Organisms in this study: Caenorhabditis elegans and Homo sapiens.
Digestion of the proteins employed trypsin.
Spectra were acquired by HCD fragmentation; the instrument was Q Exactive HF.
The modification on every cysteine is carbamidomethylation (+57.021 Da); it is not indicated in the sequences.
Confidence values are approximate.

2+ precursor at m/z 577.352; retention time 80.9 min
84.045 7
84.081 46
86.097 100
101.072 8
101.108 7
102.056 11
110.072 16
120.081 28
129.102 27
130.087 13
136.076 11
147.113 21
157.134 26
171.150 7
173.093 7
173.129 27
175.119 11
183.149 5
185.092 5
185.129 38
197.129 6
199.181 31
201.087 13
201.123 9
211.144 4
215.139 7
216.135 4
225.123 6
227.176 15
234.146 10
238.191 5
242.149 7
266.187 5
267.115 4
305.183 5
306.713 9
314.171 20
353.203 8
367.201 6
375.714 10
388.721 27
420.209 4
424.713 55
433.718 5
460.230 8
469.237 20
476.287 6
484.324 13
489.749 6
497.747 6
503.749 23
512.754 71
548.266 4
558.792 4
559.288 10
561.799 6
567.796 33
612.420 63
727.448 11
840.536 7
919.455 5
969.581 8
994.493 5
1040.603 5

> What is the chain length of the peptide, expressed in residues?
Residues: 10.

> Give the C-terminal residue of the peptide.
Lysine [K].

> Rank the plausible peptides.
LAELDPLVRK - 99%

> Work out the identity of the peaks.
E-H2O immonium at 84.045 | K-NH3 immonium at 84.081 | L/I immonium at 86.097 | K immonium at 101.108 | E immonium at 102.056 | y1-H2O at 129.102 | y1-NH3 at 130.087 | y1 at 147.113 | a2 at 157.134 | b2 at 185.129 | y5^2+ at 306.713 | b3 at 314.171 | y8-H2O^2+ at 476.287 | y5 at 612.420 | y6 at 727.448 | y7 at 840.536 | y8 at 969.581 | y9 at 1040.603

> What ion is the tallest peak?
m/z 86.097 is labelled L/I immonium, which refers to the immonium ion of leucine or isoleucine.

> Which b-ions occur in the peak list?
b2 and b3.

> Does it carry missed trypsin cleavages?
Total missed: 1 (after R9).